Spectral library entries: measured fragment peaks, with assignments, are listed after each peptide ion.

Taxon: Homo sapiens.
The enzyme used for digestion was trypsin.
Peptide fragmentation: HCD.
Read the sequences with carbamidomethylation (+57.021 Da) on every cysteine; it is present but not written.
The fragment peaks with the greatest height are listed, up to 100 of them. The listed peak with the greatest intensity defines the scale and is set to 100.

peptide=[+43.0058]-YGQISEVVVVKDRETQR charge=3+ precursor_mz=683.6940
'120.080': 2
'129.102': 6
'130.086': 2
'136.075': 36 imm(Y)
'147.112': 3
'171.149': 2 int VV-CO
'173.128': 16 int IS-CO
'175.118': 10 y1
'179.081': 39 a1
'186.086': 7 int GQ
'193.097': 2
'199.144': 2 int VV
'201.123': 7 int IS
'207.075': 16 b1
'214.154': 2 int QI-CO
'217.081': 3 int SE
'221.091': 6
'226.154': 3
'229.117': 4 int EV
'238.118': 8
'239.113': 2
'242.149': 3 int QI
'244.165': 13
'254.150': 3
'257.124': 2
'264.096': 8 b2
'281.123': 8
'282.119': 2
'312.154': 3
'316.149': 7 int SEV
'335.148': 3
'339.140': 6
'341.181': 3
'345.186': 2 y5^2
'349.149': 20
'375.127': 5 b3-NH3
'392.155': 9 b3
'404.224': 4 y3
'410.220': 2
'415.217': 5 int SEVV
'452.222': 4
'453.226': 8
'505.240': 2 b4
'514.285': 3
'516.281': 3 y8^2
'522.302': 2
'523.304': 3
'533.264': 2 y4
'539.331': 8
'565.816': 8 y9^2
'585.288': 6
'589.993': 5
'615.349': 11 y10^2
'640.381': 3
'656.369': 2 y11-NH3^2
'664.016': 2
'664.883': 18 y11^2
'689.366': 10 y5
'700.317': 4
'702.389': 4
'715.782': 3
'720.401': 3 y12-H2O^2
'720.893': 3 y12-NH3^2
'729.404': 16 y12^2
'763.915': 3 y13-H2O^2
'764.410': 8 y13-NH3^2
'772.919': 100 y13^2
'779.810': 3
'780.308': 3
'787.365': 2 y6-NH3
'820.455': 3 y14-H2O^2
'820.950': 6 y14-NH3^2
'829.461': 57 y14^2
'834.452': 2
'844.695': 2
'856.468': 3
'875.965': 2
'884.432': 3
'884.980': 5 y15-NH3^2
'893.492': 9 y15^2
'897.546': 6
'904.487': 3
'904.978': 4
'912.991': 3 y16-H2O^2
'913.489': 16 y16-NH3^2
'915.457': 3 y7-NH3
'922.001': 62 y16^2
'923.894': 3
'924.396': 4
'1008.529': 5
'1014.527': 4 y8-NH3
'1039.619': 2
'1092.607': 2
'1093.612': 6
'1113.596': 4 y9-NH3
'1120.606': 3
'1121.606': 9
'1138.538': 3
'1160.491': 2
'1212.658': 3 y10-NH3
Certainty: 99%

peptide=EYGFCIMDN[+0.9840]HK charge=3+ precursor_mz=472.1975
'101.071': 3
'102.056': 19 a1
'103.054': 2
'104.053': 13 imm(M)
'107.050': 11
'110.072': 22 imm(H)
'112.076': 3
'116.017': 5
'116.984': 3
'119.049': 3
'120.081': 95 imm(F)
'121.602': 2
'126.055': 3
'127.051': 3
'129.066': 3
'129.103': 46 y1-H2O
'130.066': 3
'130.087': 22 y1-NH3
'133.044': 41 imm(C(cam))
'133.060': 3
'136.076': 100 imm(Y)
'141.102': 5
'143.118': 17
'147.113': 44 y1
'156.077': 5
'157.134': 4
'159.092': 3
'165.103': 9
'171.113': 3
'173.129': 4
'177.103': 53 int GF-CO
'183.113': 10
'185.129': 3
'185.165': 4
'197.129': 12
'199.144': 3
'199.180': 3
'201.124': 31
'202.086': 12
'205.098': 13 int GF
'213.160': 3
'215.139': 6
'217.082': 3
'229.119': 13
'231.154': 2
'233.164': 3
'246.128': 37 int CI-CO
'246.181': 5
'247.108': 98
'253.092': 2 int N[+0.9840]H
'258.144': 4
'260.197': 4
'262.142': 4
'265.120': 17 a2
'266.161': 15 y2-H2O
'274.121': 14 int CI
'275.102': 22 b2-H2O
'280.112': 2 int FC-CO
'284.173': 33 y2
'305.177': 3
'308.109': 3 int FC
'310.176': 3
'321.156': 2
'356.654': 3
'364.401': 3
'365.128': 26 int GFC
'368.121': 3 int DN[+0.9840]H
'375.227': 4
'386.130': 3
'387.203': 4
'397.170': 3
'399.198': 10 y3
'414.656': 3
'418.232': 4
'419.230': 4
'443.199': 3
'450.690': 5 y7-H2O^2
'451.191': 12
'457.696': 2
'459.696': 25 y7^2
'479.189': 3 b4-H2O
'488.310': 3
'496.215': 10 y4-H2O
'499.157': 4
'514.226': 23 y4
'548.266': 4
'553.629': 10
'561.738': 11 y9^2
'574.322': 5
'591.270': 3
'627.253': 14 y5-H2O
'645.267': 57 y5
'650.304': 4
'715.438': 6
'758.351': 30 y6
'759.345': 9
'830.457': 12
'900.376': 4 y7-H2O
'918.377': 14 y7
Certainty: 99%